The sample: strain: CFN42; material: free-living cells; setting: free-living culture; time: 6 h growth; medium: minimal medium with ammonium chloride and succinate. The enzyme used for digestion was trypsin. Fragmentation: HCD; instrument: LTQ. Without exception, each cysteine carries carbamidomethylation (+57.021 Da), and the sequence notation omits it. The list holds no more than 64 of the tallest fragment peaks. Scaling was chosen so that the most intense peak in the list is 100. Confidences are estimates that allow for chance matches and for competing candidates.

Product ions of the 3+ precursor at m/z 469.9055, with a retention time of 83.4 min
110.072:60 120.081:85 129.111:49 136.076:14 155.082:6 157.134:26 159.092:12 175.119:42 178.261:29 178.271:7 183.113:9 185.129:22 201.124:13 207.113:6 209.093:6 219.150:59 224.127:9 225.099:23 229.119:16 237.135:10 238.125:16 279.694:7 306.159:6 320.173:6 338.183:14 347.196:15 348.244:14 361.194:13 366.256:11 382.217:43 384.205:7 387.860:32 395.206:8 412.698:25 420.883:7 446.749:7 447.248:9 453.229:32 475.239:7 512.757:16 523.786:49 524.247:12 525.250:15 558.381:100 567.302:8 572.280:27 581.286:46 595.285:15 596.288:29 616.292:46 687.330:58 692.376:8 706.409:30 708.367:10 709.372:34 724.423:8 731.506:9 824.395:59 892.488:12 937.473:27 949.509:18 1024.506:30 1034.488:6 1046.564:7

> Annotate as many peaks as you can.
110.072 (immonium H), 120.081 (immonium F), 136.076 (immonium Y), 175.119 (y1), 183.113 (internal SL-H2O), 201.124 (internal SL), 219.150 (a2), 225.099 (internal HS), 237.135 (internal VH), 306.159 (y2), 320.173 (internal HSL-H2O), 338.183 (internal HSL), 361.194 (b6++), 384.205 (b3), 387.860 (y9+++), 412.698 (y6++), 420.883 (y10+++), 453.229 (y3), 475.239 (internal HSLH), 512.757 (y8++), 572.280 (y9-H2O++), 581.286 (y9++), 616.292 (y4), 687.330 (y5), 824.395 (y6), 937.473 (y7), 1024.506 (y8)

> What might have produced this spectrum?
FVHSLHAYFMR - 0.99